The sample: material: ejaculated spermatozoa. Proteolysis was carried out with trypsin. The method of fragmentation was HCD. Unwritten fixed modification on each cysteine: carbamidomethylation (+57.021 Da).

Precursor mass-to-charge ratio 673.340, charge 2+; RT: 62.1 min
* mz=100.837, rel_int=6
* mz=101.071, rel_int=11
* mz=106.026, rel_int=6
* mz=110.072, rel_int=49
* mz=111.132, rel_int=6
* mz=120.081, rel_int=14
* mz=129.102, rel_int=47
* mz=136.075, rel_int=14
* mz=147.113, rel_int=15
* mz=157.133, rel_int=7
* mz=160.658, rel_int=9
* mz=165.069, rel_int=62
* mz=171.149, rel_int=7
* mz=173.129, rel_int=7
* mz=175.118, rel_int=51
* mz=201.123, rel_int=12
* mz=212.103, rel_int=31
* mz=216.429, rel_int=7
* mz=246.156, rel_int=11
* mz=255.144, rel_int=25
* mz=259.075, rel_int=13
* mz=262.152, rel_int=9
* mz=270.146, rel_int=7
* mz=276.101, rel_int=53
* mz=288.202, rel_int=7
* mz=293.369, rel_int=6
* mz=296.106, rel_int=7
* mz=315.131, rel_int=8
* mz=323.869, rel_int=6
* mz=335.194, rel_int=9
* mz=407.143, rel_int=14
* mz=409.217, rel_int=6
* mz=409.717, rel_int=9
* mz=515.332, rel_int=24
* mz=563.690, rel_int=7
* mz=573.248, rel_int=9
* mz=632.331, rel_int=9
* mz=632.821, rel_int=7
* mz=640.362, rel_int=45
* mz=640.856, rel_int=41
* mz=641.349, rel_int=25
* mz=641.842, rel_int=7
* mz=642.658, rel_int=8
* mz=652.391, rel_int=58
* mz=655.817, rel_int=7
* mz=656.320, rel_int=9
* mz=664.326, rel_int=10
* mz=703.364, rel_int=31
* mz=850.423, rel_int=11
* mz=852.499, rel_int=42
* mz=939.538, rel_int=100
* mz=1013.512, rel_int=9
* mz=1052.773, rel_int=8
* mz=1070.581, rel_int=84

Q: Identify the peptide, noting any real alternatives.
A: M[Oxidation]QMSSLHNIIR, 99%

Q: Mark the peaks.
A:
175.12: y_1
288.20: y_2
515.33: y_4
652.39: y_5
852.50: y_7
939.54: y_8
1070.58: y_9
276.10: b_2
407.14: b_3
212.10: b_2-CH4SO
259.08: b_2-NH3
664.33: precursor-H2O 2+
173.13: int SL-CO
201.12: int SL
101.07: immonium Q
110.07: immonium H

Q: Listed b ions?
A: b2 and b3.